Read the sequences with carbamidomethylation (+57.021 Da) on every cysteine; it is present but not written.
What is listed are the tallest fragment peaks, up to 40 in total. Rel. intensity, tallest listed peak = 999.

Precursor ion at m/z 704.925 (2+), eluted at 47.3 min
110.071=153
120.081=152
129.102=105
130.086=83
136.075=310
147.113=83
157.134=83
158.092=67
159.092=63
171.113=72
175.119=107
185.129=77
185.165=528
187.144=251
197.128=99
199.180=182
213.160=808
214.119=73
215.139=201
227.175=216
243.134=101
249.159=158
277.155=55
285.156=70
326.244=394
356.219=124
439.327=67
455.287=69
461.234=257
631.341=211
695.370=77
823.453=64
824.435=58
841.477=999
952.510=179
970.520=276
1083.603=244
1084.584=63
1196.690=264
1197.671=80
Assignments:
m/z 129.102: y1-H2O+
m/z 130.086: y1-NH3+
m/z 147.113: y1+
m/z 171.113: LG internal
m/z 185.165: a2+
m/z 199.180: LL-CO internal
m/z 213.160: b2+
m/z 215.139: LE-CO internal
m/z 227.175: LL internal
m/z 243.134: LE internal
m/z 326.244: b3+
m/z 356.219: LLE internal
m/z 439.327: b4+
m/z 455.287: VLLE internal
m/z 461.234: y4+
m/z 631.341: y6+
m/z 841.477: y8+
m/z 952.510: y9-H2O+
m/z 970.520: y9+
m/z 1083.603: y10+
m/z 1196.690: y11+
Hits:
* IVLLEPLGIGQEK 99%
Modified residues: none
Cleavages seen: 7 of 12
Protein match: 4-phosphoerythronate dehydrogenase (pdxB, E6MDT0)
Measured neutral mass: 1407.835 Da

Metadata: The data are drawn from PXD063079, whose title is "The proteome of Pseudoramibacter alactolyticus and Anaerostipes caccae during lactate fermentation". Organisms in this study: Anaerostipes caccae and Pseudoramibacter alactolyticus. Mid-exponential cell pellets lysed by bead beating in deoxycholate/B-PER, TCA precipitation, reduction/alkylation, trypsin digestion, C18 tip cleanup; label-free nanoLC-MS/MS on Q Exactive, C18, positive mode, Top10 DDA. Recorded for this sample: material: cells; time: mid-exponential phase. Protease used: trypsin. Spectra from Q Exactive, fragmentation method HCD.